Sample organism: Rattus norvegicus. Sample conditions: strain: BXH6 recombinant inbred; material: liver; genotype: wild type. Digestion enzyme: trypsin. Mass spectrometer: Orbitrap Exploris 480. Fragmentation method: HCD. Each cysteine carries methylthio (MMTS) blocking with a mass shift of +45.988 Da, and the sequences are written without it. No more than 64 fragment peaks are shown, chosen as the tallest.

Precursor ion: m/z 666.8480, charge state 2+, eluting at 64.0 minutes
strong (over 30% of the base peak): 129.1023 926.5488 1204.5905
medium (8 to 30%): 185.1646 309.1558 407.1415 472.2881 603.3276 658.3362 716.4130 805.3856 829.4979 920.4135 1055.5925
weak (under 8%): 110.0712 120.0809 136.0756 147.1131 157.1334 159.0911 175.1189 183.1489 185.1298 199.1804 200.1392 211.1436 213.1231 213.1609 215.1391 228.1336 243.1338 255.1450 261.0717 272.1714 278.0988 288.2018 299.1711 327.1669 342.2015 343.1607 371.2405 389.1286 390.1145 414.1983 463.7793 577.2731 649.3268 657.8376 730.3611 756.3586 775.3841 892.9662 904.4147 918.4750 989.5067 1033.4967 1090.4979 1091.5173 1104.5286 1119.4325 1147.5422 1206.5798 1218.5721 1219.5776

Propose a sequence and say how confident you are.
KCEPIIMTVPR
Probability correct: 0.99

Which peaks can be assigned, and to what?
{"y_1": 175.1189, "y_2": 272.1714, "y_3": 371.2405, "y_4": 472.2881, "y_5": 603.3276, "y_6": 716.4130, "y_7": 829.4979, "y_8": 926.5488, "y_8^2": 463.7793, "y_9": 1055.5925, "y_10": 1204.5905, "b_2": 278.0988, "b_3": 407.1415, "b_6": 730.3611, "y_2-17": 255.1450, "b_2-17": 261.0717, "b_3-18": 389.1286, "b_3-17": 390.1145, "p-18^2": 657.8376, "p-17^2": 658.3362, "int PI-28": 183.1489, "int PI": 211.1436}
Apparently also in the isolation window: INDAIDLMNQGK [z=2] - y_1 147.1131, b_2 228.1336, b_3 343.1607, b_4 414.1983, y_5 577.2731, y_7 805.3856, y_8 918.4750, y_9 989.5067, y_10 1104.5286, y_11 1218.5721